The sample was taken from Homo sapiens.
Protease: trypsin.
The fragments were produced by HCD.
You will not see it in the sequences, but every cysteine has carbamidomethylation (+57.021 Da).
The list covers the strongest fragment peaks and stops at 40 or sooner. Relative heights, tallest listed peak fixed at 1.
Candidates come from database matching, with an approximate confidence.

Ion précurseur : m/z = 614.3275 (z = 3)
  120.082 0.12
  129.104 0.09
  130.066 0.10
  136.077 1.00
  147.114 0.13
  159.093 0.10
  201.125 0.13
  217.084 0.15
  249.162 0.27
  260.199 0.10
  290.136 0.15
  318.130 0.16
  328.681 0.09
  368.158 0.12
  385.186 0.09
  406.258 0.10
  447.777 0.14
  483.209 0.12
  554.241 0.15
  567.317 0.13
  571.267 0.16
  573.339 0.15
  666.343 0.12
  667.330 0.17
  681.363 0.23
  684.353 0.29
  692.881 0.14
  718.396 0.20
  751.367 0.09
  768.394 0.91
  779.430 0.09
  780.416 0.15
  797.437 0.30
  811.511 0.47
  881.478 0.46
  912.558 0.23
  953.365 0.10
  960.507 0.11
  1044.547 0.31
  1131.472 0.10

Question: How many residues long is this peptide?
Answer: It has 15 residues.

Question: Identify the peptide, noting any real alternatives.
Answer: {"QQQWLLYLSNSGYLK": "99%"}

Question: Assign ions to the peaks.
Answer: 147.114 = y1; 260.199 = y2; 567.317 = y5; 681.363 = y6; 768.394 = y7; 881.478 = y8; 1044.547 = y9; 385.186 = b3; 571.267 = b4; 684.353 = b5; 797.437 = b6; 960.507 = b7; 129.104 = y1-H2O; 751.367 = y7-NH3; 368.158 = b3-NH3; 554.241 = b4-NH3; 666.343 = b5-H2O; 667.330 = b5-NH3; 779.430 = b6-H2O; 780.416 = b6-NH3; 201.125 = internal LS; 136.077 = imm Y; 159.093 = imm W

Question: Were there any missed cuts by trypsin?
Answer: Zero.

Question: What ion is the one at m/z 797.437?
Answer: The peak at m/z 797.437 is assigned to b6, which represents the first 6 residues (QQQWLL), charge 1+.

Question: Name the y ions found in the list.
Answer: y1, y2, y5, y6, y7, y8 and y9.